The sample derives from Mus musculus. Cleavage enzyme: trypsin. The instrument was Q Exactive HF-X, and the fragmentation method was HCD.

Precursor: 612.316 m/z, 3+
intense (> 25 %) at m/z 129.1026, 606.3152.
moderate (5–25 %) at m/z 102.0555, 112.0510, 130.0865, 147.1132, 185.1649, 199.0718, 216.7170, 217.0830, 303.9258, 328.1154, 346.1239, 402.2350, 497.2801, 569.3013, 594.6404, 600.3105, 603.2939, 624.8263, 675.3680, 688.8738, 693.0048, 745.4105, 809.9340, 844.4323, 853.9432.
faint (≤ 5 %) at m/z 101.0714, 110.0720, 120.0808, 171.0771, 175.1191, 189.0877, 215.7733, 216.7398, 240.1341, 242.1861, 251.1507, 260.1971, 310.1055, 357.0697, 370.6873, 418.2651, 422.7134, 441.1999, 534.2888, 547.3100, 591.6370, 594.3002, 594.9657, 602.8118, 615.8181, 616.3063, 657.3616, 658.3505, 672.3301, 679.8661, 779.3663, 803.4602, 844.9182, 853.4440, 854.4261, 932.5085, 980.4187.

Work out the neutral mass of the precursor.
With 1.00728 as the proton mass, (m/z − 1.00728) × 3 = 1833.926 Da.

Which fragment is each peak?
147.1132 y1 +K, 260.1971 y2 +L, 418.2651 y4 +GT, 547.3100 y5 +E, 675.3680 y6 +Q, 803.4602 y7 +K, 402.2350 y7++, 932.5085 y8 +E, 624.8263 y11++ +QST, 688.8738 y12++ +K, 745.4105 y13++ +L, 497.2801 y13+++, 809.9340 y14++ +E, 853.4440 y15++ +S, 217.0830 b2 +ES, 346.1239 b3 +E, 844.9182 b15++, 129.1026 y1-H2O, 130.0865 y1-NH3, 242.1861 y2-H2O, 657.3616 y6-H2O, 658.3505 y6-NH3, 615.8181 y11-H2O++, 616.3063 y11-NH3++, 679.8661 y12-H2O++, 844.4323 y15-H2O++, 199.0718 b2-H2O, 328.1154 b3-H2O, 441.1999 b4-H2O, 569.3013 b5-H2O, 779.3663 b14-H2O++, 102.0555 a1, 189.0877 a2, 606.3152 p-H2O+++, 101.0714 imm(Q), 853.9432 y15++ isotope

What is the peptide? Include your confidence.
ESELKQSTEKQEGTLK, 90%